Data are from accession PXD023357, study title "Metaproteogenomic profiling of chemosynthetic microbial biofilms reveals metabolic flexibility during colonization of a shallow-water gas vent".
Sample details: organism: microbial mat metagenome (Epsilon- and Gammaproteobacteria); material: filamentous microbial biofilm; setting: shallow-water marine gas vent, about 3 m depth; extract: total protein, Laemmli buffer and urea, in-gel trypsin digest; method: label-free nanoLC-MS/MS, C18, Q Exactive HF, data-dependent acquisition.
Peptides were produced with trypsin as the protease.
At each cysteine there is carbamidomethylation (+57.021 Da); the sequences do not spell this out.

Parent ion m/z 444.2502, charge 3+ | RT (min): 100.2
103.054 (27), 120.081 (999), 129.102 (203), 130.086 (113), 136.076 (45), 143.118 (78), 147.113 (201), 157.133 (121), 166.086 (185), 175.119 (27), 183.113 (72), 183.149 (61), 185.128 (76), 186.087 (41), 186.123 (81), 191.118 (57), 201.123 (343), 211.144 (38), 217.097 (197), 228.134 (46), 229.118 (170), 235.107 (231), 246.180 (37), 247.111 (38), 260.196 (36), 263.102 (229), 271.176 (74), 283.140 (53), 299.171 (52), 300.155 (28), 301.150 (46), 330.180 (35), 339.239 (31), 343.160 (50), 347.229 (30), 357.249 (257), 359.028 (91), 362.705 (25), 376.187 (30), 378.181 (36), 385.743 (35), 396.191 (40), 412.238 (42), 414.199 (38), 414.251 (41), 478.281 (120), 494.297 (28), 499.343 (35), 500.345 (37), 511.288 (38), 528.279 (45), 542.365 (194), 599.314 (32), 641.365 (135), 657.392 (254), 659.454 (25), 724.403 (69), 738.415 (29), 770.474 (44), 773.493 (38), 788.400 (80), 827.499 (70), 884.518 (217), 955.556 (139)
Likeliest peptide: FDLAGGIDGKPIK (0.50) or FDLAGGLDGKPIK (0.50)
These differ only by I and L, which have the same mass.
Neutral mass: 1329.729 Da
Assignments under the best match:
y1 147.113
y2 260.196
y3 357.249
y5 542.365
y6 657.392
y7 770.474
y7^2 385.743
y8 827.499
y8^2 414.251
y9 884.518
y10 955.556
y10^2 478.281
b2 263.102
b3 376.187
y1-H2O 129.102
y1-NH3 130.086
y3-H2O 339.239
a2 235.107
internal-LA-CO 157.133
internal-PI-CO 183.149
internal-LA 185.128
internal-AGG 186.087
internal-GK 186.123
internal-DL-CO 201.123
internal-PI 211.144
internal-GGI 228.134
internal-DL 229.118
internal-LAGG 299.171
internal-DLA 300.155
internal-DGK 301.150
internal-GGID 343.160
imm. F 120.081